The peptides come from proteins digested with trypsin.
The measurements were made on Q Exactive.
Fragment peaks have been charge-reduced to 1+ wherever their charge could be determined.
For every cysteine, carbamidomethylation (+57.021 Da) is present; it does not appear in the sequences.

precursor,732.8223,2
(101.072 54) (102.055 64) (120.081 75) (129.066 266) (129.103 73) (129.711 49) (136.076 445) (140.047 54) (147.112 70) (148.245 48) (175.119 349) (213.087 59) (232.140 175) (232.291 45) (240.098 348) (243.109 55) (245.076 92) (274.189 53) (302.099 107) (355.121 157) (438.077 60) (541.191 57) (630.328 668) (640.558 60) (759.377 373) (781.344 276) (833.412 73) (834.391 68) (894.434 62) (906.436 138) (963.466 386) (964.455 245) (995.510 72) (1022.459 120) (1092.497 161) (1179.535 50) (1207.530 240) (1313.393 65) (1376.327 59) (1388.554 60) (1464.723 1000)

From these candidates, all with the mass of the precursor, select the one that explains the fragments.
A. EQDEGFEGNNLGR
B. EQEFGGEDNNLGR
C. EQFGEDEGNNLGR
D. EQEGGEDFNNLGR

A; EQDEGFEGNNLGR. How many b and y ions does each candidate match? 8 for A, 3 for B, 5 for C and 4 for D.

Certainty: 0.99
Fragment assignments: 175.119: y1 +R, 232.140: y2 +G, 630.328: y6, 759.377: y7 +E, 906.436: y8 +F, 963.466: y9 +G, 1092.497: y10 +E, 1207.530: y11 +D, 240.098: b2-H2O, 355.121: b3-H2O, 541.191: b5-H2O, 102.055: a1, 245.076: internal-DE, 302.099: internal-DEG, 101.072: Imm-Q, 120.081: Imm-F